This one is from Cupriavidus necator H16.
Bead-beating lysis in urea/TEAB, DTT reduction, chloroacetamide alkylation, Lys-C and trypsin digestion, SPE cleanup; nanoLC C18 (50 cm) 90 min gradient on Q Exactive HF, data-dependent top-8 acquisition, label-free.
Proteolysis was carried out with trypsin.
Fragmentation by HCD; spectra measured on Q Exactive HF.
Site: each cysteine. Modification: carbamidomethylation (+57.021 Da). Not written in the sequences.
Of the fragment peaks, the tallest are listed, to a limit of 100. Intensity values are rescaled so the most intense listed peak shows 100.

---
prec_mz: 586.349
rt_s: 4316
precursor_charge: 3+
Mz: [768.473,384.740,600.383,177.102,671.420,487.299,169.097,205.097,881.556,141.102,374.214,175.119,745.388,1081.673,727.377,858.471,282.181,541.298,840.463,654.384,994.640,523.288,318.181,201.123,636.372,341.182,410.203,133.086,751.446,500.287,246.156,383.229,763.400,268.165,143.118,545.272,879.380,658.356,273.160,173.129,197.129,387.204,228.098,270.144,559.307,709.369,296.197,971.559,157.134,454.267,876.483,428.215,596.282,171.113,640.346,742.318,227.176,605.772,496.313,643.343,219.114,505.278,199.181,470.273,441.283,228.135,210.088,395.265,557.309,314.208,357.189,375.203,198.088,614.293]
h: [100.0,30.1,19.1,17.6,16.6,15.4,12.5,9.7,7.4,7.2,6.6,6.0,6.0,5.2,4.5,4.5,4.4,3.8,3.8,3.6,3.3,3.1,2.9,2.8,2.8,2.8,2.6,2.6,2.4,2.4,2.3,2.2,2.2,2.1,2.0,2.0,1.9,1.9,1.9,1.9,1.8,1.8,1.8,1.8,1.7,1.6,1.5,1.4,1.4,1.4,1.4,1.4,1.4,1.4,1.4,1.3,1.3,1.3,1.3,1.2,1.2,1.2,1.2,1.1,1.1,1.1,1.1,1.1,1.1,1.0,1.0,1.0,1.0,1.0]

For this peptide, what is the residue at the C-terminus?
Arginine (R)

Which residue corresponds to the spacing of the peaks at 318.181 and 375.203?
It works out to 57.022, which fits glycine (G) (residue mass 57.021).

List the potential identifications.
GFIGTSLSLLPAILQAR (prob. 99%)

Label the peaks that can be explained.
y1 +R 175.119, y2 +A 246.156, y3 +Q 374.214, y4 +L 487.299, y5 +I 600.383, y6 +A 671.420, y7 +P 768.473, y7^2 384.740, y8 +L 881.556, y8^2 441.283, y9 +L 994.640, y10 +S 1081.673, b2 +GF 205.097, b3 +I 318.181, b4 +G 375.203, b8 763.400, b9 +L 876.483, y4-NH3 470.273, y7-NH3 751.446, b4-H2O 357.189, b6-H2O 545.272, b7-H2O 658.356, b8-H2O 745.388, b9-H2O 858.471, b10-H2O 971.559, a2 177.102, internal PA-CO 141.102, internal IG-CO 143.118, internal PA 169.097, internal IG 171.113, internal SL-CO 173.129, internal LL-CO 199.181, internal SL 201.123, internal LL 227.176, internal LPA 282.181, internal LSL-H2O 296.197, internal LSL 314.208, internal LLPA 395.265

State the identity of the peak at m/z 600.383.
The peak at m/z 600.383 belongs to y5, i.e. the last 5 residues (ILQAR), charge 1+.

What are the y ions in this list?
y1, y2, y3, y4, y5, y6, y7, y8, y9 and y10.

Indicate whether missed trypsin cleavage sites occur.
Missed cleavages: none.

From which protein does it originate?
Acetylornithine deacetylase (argE1, Q0KBN2), residues 125 to 141.